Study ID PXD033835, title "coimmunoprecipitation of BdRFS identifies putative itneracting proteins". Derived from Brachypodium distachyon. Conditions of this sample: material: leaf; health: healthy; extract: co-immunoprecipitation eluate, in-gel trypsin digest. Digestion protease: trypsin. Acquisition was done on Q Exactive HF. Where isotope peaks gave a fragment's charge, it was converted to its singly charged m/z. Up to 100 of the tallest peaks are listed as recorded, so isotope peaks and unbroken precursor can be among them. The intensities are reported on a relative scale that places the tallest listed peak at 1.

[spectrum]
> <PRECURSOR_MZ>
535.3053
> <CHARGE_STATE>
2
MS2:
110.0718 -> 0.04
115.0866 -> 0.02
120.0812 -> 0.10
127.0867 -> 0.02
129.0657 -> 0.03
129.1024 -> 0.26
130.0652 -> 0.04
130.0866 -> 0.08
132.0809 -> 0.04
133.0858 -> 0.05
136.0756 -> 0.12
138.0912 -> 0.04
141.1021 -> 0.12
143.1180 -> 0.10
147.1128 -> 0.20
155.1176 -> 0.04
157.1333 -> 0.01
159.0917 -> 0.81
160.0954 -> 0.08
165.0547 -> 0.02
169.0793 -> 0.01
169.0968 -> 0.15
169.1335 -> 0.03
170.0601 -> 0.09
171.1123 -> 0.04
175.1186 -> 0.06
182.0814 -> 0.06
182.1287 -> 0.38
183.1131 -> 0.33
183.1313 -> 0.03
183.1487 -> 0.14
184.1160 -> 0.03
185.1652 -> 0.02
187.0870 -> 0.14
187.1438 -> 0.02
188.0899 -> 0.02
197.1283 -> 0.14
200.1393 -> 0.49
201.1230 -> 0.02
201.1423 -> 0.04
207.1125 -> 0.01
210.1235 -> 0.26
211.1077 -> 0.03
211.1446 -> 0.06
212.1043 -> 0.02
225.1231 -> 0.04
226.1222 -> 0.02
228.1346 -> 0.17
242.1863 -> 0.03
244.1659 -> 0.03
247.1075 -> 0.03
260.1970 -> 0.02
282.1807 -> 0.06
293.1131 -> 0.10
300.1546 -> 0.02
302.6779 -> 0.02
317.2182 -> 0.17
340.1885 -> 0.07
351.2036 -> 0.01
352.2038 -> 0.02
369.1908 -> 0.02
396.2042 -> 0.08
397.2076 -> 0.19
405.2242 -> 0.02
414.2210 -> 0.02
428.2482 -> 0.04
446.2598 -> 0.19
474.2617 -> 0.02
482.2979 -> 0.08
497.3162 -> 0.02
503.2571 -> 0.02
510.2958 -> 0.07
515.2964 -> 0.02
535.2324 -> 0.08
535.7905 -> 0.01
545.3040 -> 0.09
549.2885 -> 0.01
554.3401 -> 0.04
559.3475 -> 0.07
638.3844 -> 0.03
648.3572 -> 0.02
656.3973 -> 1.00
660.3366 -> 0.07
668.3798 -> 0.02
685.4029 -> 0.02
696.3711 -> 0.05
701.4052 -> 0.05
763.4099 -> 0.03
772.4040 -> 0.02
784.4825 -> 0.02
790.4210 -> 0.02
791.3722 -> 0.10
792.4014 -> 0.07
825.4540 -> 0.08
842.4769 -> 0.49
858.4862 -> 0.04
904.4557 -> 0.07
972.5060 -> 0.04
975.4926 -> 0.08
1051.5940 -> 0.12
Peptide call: QVWPIEGIK
Probability correct: 0.99
Precursor mass error: -0.7 ppm; Share of listed intensity explained: 59%; Bond coverage: 7 of 8; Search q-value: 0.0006; Precursor neutral mass: 1068.596 Da; Order taken from the database: Q1-V2
Identified fragments:
y6	656.40
imm. W	159.09
y7	842.48
a2	200.14
y1-H2O	129.10
b2-H2O	210.12
y1	147.11
int(PIEG)	397.21
y4	446.26
y3	317.22
b2	228.13
int(PI-CO)	183.15
int(GI-CO)	143.12
y1-NH3	130.09
imm. W 13C	160.10
b3-H2O	396.20
y7-NH3	825.45
int(PIE)	340.19
b7-H2O	792.40
int(PIEGI)	510.30
y5	559.35
int(PI)	211.14
int(GI)	171.11
a2 13C	201.14
y4-H2O	428.25
y6-H2O	638.38
b2-NH3	211.11
y2-H2O	242.19
y2	260.20
int(IEG)	300.15